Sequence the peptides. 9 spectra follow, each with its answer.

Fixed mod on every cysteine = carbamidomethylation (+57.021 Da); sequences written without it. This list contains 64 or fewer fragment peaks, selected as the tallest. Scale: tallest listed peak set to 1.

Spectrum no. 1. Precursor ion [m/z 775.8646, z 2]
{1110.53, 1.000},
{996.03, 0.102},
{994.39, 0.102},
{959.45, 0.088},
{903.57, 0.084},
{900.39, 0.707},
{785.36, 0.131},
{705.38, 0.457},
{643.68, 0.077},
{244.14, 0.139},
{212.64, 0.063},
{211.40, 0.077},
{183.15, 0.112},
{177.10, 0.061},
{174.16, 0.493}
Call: RSSSSPEDICREK (prob. 90%)
Labelled peaks:
705.38: y5
244.14: b2 +RS
959.45: b9

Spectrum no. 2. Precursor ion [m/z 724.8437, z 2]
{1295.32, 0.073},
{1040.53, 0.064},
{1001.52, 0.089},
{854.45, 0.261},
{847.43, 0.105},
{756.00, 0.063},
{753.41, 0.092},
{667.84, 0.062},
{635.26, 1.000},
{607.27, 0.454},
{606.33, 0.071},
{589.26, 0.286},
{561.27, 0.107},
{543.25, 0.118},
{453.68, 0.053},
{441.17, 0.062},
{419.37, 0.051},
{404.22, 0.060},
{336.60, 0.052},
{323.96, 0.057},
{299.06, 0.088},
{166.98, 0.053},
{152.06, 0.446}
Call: SGSDTFTFGNLFR (prob. 90%)
Labelled peaks:
606.33: y5
753.41: y6 +F
854.45: y7 +T
1001.52: y8 +F

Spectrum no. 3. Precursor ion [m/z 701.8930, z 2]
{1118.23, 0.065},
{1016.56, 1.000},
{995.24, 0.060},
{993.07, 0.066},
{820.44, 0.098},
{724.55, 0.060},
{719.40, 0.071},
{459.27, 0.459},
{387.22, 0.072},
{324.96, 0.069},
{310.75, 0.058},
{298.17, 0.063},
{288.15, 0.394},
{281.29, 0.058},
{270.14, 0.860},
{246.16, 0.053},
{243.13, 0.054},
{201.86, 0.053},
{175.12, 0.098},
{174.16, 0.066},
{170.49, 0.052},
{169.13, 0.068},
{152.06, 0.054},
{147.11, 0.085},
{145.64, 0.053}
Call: SSLVPVTISVASDK (prob. 90%)
Labelled peaks:
147.11: y1 +K
719.40: y7
820.44: y8 +T
1016.56: y10 +PV
288.15: b3 +SSL
387.22: b4 +V
270.14: b3-H2O
298.17: internal PVT

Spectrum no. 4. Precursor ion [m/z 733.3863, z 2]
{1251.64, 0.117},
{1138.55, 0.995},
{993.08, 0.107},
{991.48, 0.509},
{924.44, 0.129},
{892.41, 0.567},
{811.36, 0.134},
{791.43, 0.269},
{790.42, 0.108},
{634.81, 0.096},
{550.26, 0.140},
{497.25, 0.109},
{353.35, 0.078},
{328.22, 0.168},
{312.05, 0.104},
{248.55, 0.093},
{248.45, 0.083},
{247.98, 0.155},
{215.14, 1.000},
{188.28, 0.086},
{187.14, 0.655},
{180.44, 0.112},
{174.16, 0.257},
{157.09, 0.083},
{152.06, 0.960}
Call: TLIFVNEVSSSNR (prob. 90%)
Labelled peaks:
550.26: y5
892.41: y8 +NEV
991.48: y9 +V
1138.55: y10 +F
1251.64: y11 +I
215.14: b2 +TL
328.22: b3 +I
187.14: a2

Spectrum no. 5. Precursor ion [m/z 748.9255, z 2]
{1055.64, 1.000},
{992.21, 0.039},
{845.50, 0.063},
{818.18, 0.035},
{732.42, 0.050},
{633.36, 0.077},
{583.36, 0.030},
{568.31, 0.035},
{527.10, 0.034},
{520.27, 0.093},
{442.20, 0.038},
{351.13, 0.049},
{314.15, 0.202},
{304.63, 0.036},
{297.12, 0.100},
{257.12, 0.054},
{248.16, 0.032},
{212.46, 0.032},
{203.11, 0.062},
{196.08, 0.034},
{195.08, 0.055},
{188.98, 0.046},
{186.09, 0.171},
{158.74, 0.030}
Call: GAGQQPIIVLSQGTK (prob. 99%)
Labelled peaks:
248.16: y2 +TK
520.27: y5 +SQG
633.36: y6 +L
732.42: y7 +V
845.50: y8 +I
1055.64: y10 +PI
186.09: b3 +GAG
314.15: b4 +Q
442.20: b5 +Q
583.36: y11-H2O++
297.12: b4-NH3
257.12: internal QQ

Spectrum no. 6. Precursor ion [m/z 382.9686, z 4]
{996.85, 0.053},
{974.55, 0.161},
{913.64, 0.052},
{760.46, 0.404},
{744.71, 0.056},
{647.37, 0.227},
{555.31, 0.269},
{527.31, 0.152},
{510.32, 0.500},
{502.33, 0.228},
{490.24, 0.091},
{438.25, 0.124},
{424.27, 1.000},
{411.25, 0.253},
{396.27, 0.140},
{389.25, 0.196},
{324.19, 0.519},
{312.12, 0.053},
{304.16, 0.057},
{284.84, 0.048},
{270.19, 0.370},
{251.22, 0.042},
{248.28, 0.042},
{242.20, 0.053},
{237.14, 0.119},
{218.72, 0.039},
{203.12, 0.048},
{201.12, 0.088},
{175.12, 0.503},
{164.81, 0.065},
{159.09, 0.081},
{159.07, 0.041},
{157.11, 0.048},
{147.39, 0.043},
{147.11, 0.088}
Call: RLPGMVDIHVHVR (prob. 99%)
Labelled peaks:
175.12: y1 +R
411.25: y3 +HV
510.32: y4 +V
647.37: y5 +H
324.19: y5++
760.46: y6 +I
438.25: y7++ +D
974.55: y8 +V
270.19: b2 +RL
424.27: b4 +PG
555.31: b5 +M
157.11: y1-H2O
242.20: a2
396.27: a4
527.31: a5
237.14: internal HV

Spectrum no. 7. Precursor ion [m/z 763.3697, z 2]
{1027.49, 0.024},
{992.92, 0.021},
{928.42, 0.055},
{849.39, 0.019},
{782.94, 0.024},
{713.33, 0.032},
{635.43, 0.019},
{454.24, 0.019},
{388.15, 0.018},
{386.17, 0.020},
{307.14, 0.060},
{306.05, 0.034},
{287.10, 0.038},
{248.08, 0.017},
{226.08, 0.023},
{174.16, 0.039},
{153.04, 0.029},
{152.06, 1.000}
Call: GDNVLVNTYSGVCK (prob. 90%)
Labelled peaks:
307.14: y2 +CK
713.33: y6
928.42: y8 +NT
1027.49: y9 +V
287.10: b3 +GDN
386.17: b4 +V

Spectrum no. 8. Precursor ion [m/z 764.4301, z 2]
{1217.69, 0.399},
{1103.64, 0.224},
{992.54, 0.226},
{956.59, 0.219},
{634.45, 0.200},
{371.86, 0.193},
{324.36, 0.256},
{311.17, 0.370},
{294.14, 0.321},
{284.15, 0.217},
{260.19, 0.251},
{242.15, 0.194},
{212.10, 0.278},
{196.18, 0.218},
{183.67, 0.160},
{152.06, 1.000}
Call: NPVNFVNELLQLK (prob. 90%)
Labelled peaks:
260.19: y2 +LK
956.59: y8
1103.64: y9 +F
1217.69: y10 +N
212.10: b2 +NP
311.17: b3 +V
294.14: b3-NH3
242.15: internal LQ

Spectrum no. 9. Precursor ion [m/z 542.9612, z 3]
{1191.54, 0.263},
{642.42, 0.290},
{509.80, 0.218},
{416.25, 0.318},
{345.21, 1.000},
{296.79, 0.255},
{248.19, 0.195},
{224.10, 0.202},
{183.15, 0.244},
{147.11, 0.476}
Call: TNDGSVGPSAVIIAPTK (prob. 90%)
Labelled peaks:
147.11: y1 +K
345.21: y3 +PT
416.25: y4 +A
642.42: y6 +II

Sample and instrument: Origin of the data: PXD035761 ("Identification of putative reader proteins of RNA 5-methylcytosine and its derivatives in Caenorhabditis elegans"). The sample is from Caenorhabditis elegans. Protein digestion was performed with trypsin. Acquired on Q Exactive. Peaks come from MaxQuant's processed lists, in which most multiply charged fragments are given as 1+.